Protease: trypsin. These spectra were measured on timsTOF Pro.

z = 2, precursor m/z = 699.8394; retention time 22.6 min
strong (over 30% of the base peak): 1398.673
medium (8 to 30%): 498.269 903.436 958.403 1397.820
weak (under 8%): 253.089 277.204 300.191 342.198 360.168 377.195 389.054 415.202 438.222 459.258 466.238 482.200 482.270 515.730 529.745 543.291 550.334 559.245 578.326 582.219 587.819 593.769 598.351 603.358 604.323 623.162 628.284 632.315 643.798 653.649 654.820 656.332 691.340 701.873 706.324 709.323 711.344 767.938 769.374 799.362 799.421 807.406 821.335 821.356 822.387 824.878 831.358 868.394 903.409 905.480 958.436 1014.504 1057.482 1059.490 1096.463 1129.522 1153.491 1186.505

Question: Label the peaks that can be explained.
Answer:
* 342.198 = b(3)+
* 360.168 = y(3)-NH3+
* 377.195 = y(3)+
* 438.222 = b(8)-H2O++
* 550.334 = a(5)+
* 578.326 = b(5)+
* 593.769 = y(10)++
* 706.324 = y(6)+
* 821.356 = y(7)+
* 822.387 = b(7)+
* 958.403 = y(8)+
* 1057.482 = y(9)+
* 1186.505 = y(10)+

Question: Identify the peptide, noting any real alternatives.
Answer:
#1 LVEVHDEAEMAR, almost certain

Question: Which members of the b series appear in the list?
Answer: b3, b5 and b7.